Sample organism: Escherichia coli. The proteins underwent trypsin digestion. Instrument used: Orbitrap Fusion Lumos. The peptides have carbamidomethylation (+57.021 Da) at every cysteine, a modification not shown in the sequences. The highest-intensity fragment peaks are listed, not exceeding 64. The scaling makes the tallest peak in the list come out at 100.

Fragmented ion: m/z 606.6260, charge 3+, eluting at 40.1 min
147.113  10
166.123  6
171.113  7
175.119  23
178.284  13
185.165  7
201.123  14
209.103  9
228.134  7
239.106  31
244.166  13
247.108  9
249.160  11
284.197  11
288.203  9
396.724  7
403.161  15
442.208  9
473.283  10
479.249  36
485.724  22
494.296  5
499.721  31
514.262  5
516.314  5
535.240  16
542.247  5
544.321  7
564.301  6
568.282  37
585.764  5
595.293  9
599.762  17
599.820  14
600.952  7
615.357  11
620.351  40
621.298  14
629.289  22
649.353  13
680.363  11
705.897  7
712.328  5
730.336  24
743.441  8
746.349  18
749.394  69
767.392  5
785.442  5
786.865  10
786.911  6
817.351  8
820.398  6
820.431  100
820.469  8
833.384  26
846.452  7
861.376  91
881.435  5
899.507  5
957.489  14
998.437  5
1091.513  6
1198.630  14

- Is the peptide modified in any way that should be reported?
  No, none to report.

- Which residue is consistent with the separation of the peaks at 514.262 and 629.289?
  Spacing 115.027 -> aspartate (D), residue mass 115.027.

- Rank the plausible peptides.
    DIREDTMHAEFNALR (prob. 0.99)

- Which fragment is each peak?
  y1: 175.119
y2: 288.203
y4: 473.283
y5: 620.351
y6: 749.394
y7: 820.431
y8: 957.489
y8++: 479.249
y10++: 595.293
y14+++: 568.282
b4: 514.262
b5: 629.289
b6: 730.336
b7: 861.376
b8: 998.437
b8++: 499.721
b9++: 535.240
b10++: 599.762
y13-NH3++: 786.865
b6-H2O: 712.328
a2: 201.123
a7: 833.384
prec-NH3+++: 600.952
int. HA: 209.103